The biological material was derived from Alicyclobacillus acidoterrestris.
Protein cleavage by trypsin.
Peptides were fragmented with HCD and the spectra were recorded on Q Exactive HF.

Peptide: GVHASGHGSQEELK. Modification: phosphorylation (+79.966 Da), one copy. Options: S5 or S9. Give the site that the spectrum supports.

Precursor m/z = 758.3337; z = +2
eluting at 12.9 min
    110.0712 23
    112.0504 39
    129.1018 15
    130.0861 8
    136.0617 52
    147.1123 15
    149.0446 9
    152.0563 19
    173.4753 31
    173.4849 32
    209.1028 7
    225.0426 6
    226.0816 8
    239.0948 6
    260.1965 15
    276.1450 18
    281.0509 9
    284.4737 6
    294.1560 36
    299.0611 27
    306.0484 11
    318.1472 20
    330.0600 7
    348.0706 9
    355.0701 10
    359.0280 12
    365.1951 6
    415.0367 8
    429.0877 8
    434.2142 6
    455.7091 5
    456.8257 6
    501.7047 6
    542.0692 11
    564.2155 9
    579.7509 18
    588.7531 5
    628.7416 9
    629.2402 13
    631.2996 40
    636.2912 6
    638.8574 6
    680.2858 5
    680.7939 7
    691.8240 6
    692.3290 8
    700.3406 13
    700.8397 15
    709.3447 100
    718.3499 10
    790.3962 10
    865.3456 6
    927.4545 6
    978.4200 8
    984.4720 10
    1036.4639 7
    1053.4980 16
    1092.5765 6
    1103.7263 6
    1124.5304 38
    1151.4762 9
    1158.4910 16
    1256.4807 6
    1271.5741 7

The peptide is GVHAS(ph)GHGSQEELK; the site is S5. y7 at 790.3962, y8 at 927.4545 and y9 at 984.4720 will fit S5 but will not fit S9.

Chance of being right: 99%
Fragment assignments:
mz,ion
709.3447,precursor-H3PO4++
631.2996,y12-H3PO4++
1124.5304,y11-H3PO4
294.1560,b3
110.0712,imm(H)
276.1450,b3-H2O
579.7509,b12-H3PO4++
1053.4980,y10-H3PO4
1158.4910,b12-H3PO4
260.1965,y2
129.1018,a2
147.1123,y1
629.2402,b12++ isotope
984.4720,y9
790.3962,y7
564.2155,b11++
628.7416,b12++
1151.4762,y10
130.0861,y1-NH3
209.1028,int. HA
680.7939,y12++ isotope
1271.5741,b13-H3PO4
1256.4807,b12
927.4545,y8
434.2142,b5-H3PO4
636.2912,b13-H3PO4++
365.1951,b4
455.7091,y8-NH3++
680.2858,y12++